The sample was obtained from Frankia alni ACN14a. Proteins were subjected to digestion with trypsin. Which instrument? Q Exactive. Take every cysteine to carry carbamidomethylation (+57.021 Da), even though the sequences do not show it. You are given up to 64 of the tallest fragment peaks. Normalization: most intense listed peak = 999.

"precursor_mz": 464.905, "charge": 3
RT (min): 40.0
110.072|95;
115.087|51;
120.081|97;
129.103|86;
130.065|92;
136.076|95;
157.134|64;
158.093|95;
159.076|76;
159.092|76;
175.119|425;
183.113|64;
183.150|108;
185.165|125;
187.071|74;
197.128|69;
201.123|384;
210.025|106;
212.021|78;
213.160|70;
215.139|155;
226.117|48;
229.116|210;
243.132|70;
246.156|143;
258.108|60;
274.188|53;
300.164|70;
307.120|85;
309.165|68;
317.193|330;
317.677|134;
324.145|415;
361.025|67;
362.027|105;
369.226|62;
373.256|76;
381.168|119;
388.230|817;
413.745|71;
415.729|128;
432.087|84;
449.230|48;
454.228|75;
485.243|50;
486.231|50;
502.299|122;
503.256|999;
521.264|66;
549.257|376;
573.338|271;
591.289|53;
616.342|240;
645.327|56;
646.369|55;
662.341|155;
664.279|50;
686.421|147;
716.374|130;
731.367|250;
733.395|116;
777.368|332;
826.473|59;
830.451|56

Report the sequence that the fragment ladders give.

Precursor record: m/z 464.905 | charge 3+ | neutral mass 1391.693 Da.

The y-ion series, read from the C-terminus, with a start of 19.018 (water plus a proton):
y1 175.119: +156.101 = R
y2 246.156: +71.037 = A
y3 317.193: +71.037 = A
y4 388.230: +71.037 = A
y5 503.256: +115.026 = D
y6 616.342: +113.086 = L/I
y7 731.367: +115.025 = D
Final y -> MH+: 661.33 = an unassigned stretch

b-ion series, N-terminus onward, starting at 1.007 (a proton):
b2 324.145: +323.138 = a mass that would fit H + W
b3 381.168: +57.023 = G
b5 549.257: +168.089 = a mass that would fit A + P
b6 662.341: +113.084 = L/I
b7 777.368: +115.027 = D

Putting the steps together: [323.138]G[168.089]LDLDAAAR. This is not a full sequence. Read L as L or I.

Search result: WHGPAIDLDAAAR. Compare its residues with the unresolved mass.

323.138 Da is WH, whose residues add up to 323.138.
168.089 Da is PA, whose residues add up to 168.090.
Whole peptide: calculated 1391.695 Da, measured 1391.693.

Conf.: firm, 99%
Fragment matches: {"175.119": "y1 +R", "246.156": "y2 +A", "317.193": "y3 +A", "388.230": "y4 +A", "503.256": "y5 +D", "616.342": "y6 +L", "731.367": "y7 +D", "324.145": "b2 +WH", "381.168": "b3 +G", "549.257": "b5 +PA", "662.341": "b6 +I", "777.368": "b7 +D", "158.093": "y1-NH3", "300.164": "y3-NH3", "485.243": "y5-H2O", "486.231": "y5-NH3", "521.264": "a5", "159.076": "internal DA-CO", "187.071": "internal DA", "201.123": "internal ID-CO", "226.117": "internal GPA", "229.116": "internal ID", "258.108": "internal DAA", "110.072": "imm H", "159.092": "imm W"}